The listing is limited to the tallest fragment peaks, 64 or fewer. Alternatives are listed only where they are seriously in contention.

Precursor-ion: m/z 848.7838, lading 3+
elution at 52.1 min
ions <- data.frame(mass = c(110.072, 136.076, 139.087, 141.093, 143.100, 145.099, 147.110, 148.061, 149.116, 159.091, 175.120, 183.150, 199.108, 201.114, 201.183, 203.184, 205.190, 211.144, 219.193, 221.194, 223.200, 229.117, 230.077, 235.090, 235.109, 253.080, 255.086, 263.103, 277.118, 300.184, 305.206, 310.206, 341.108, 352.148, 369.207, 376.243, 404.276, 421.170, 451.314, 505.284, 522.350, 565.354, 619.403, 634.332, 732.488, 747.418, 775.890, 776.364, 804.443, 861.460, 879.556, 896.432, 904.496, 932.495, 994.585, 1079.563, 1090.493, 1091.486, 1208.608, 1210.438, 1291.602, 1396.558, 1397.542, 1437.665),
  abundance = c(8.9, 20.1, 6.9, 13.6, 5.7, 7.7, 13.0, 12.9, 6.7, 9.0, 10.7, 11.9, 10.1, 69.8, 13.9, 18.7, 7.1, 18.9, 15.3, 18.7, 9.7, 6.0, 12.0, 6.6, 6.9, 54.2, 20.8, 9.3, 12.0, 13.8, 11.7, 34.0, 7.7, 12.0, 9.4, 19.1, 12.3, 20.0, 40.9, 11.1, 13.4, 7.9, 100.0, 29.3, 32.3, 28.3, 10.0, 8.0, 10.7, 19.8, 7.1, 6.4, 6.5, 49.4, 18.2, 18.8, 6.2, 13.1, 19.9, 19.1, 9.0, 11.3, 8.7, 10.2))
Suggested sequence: (itraq8)-AEEIGGAFENN(deam)LN(deam)FLPAK(itraq8) (prob. 55%) or (itraq8)-AEEIGGAFEN(deam)NLN(deam)FLPAK(itraq8) (prob. 40%)
Too few site-determining ions to place the modification firmly.
Species: Penaeus vannamei
Fragment annotation for the first candidate: 183.150 int. LP-CO | 211.144 int. LP | 229.117 int. N(deam)L | 230.077 int. NN(deam) | 263.103 int. N(deam)F | 277.118 int. FE | 310.206 y3(2+) | 376.243 b1 | 451.314 y1 | 505.284 b2 | 522.350 y2 | 619.403 y3 | 634.332 b3 | 732.488 y4 | 747.418 b4 | 804.443 b5 | 861.460 b6 | 879.556 y5 | 904.496 a7 | 932.495 b7 | 994.585 y6 | 1079.563 b8 | 1208.608 b9 | 1437.665 b11

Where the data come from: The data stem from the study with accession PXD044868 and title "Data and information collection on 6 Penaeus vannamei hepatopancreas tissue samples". Sample origin: Penaeus vannamei. Experimental condition: material: hepatopancreas; treatment: white spot syndrome virus infection; time: 12 h post infection. enzyme=trypsin. Measurements were performed with Q Exactive HF as the instrument.